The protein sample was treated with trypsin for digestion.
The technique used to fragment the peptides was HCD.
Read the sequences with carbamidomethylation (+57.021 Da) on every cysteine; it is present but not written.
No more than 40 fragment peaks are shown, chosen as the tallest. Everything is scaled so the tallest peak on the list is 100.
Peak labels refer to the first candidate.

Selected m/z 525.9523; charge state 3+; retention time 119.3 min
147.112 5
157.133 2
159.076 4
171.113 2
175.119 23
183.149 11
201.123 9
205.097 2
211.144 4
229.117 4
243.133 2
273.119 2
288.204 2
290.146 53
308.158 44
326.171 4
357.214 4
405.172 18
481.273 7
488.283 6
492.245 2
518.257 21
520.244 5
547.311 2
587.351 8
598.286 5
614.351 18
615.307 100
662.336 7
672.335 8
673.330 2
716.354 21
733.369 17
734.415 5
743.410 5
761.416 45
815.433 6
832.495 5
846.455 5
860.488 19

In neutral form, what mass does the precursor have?
Take the m/z, subtract 1.00728, multiply what remains by 3, and you get 1574.835 Da.

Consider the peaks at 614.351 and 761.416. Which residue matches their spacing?
The separation is 147.065, consistent with phenylalanine (F) at residue mass 147.068.

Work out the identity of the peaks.
mz,ion
175.119,y1 +R
290.146,y2 +D
405.172,y3 +D
518.257,y4 +L
615.307,y5 +P
308.158,y5^2
716.354,y6 +T
815.433,y7 +V
357.214,b3 +KLD
614.351,b6 +LSG
761.416,b7 +F
860.488,b8 +V
481.273,b9^2 +T
273.119,y2-NH3
598.286,y5-NH3
743.410,b7-H2O
832.495,a8
183.149,int(PL-CO)
201.123,int(LS)
205.097,int(GF)
211.144,int(PL)
229.117,int(LD)
326.171,int(PLD)

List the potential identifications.
- KLDLSGFVTPLDDR 99%
Another precursor seems to contribute: GTFGVAQAIADSEAIK, charge 3, m/z 526.61; its peaks: y1 147.112, b2 159.076, y5 547.311, y6 662.336, y7 733.369, y8 846.455